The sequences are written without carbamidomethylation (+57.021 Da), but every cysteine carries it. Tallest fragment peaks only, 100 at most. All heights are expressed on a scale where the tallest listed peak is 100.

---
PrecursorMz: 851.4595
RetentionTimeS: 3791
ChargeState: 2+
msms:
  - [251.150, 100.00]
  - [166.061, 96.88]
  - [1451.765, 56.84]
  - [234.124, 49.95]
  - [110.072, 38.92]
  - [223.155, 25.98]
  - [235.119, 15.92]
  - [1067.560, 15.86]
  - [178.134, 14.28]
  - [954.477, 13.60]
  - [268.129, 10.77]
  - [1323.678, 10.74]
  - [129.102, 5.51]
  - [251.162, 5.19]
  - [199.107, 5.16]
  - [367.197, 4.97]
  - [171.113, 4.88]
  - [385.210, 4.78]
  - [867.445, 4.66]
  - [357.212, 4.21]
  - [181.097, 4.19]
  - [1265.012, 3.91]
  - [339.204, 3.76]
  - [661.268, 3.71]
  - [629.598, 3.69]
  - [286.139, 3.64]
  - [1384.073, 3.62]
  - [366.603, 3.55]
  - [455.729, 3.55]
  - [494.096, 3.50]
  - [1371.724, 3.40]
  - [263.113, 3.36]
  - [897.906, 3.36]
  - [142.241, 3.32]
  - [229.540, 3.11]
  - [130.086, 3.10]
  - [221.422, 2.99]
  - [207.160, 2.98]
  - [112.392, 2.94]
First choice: IHPTSVISGYRLACK
Confidence in the match: 90%
Not ruled out: n/a
Modified residues: only the fixed ones
Formula: C75H124N22O21S
Protein's organism: Mus musculus
Precursor neutral mass: 1700.904 Da
Residues whose order the peaks leave open: I1-H2, P3-V6, G9-K15
Assignments:
867.45  y7
954.48  y8
1067.56  y9
1451.77  y13
251.15  b2
129.10  y1-H2O
130.09  y1-NH3
223.16  a2
171.11  PT-CO internal
181.10  PT-H2O internal
199.11  PT internal
235.12  HP internal
268.13  PTS-H2O internal
286.14  PTS internal
357.21  VISG internal
110.07  imm H

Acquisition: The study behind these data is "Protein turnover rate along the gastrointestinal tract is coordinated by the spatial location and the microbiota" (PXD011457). The biological material was derived from Mus musculus. Sample details: fraction: SAX fraction pH 11. Cleavage enzyme: trypsin. Fragmentation | HCD.